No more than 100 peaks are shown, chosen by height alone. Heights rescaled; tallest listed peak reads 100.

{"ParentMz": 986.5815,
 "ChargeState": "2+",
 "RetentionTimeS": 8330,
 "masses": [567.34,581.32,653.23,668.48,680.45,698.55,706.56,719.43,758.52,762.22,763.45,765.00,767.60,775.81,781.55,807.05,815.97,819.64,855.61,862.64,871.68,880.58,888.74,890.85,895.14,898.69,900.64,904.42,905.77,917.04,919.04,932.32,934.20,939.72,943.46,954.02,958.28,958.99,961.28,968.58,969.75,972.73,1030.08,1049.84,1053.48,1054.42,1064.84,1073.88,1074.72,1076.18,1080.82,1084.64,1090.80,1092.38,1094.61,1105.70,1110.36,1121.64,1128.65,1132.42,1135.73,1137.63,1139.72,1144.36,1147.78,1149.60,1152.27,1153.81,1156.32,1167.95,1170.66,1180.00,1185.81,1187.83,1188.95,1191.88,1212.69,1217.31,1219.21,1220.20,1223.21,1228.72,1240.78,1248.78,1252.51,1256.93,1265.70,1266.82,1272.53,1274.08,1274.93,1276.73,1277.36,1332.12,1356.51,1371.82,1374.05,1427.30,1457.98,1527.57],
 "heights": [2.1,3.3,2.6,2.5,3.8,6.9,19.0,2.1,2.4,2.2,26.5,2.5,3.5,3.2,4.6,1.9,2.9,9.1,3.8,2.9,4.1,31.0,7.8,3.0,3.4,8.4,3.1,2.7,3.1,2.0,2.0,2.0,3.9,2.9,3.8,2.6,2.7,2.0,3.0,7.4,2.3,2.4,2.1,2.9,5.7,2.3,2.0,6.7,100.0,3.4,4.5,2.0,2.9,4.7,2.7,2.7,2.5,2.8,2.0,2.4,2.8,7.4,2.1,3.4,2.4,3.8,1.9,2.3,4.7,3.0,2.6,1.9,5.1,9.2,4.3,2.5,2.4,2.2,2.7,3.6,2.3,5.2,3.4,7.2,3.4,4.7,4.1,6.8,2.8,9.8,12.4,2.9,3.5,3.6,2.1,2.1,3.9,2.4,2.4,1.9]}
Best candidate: DGVLTLVSLPSAIPNGAVIK(+8.01) [0.90]
Cleavages seen: 5 of 19
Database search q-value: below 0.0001
Neutral mass: 1971.148 Da
Residues whose order the peaks leave open: D1-V7, P10-A12, P14-K20
Peak annotations:
706.56,y7
819.64,y8 +I
1074.72,y11 +PSA
1187.83,y12 +L
1274.93,y13 +S
698.55,b7
898.69,b9 +SL
1153.81,b12 +PSA
1266.82,b13 +I
1256.93,y13-H2O
680.45,b7-H2O
767.60,b8-H2O
880.58,b9-H2O
1135.73,b12-H2O
1188.95,y12+i

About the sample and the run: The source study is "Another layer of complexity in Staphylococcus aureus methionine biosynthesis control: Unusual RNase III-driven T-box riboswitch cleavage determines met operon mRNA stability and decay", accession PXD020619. Sample: Staphylococcus aureus subsp. aureus str. Newman. Proteolysis: trypsin. Fragmentation by CID. MS2 resolution: low (0.5 m/z tolerance).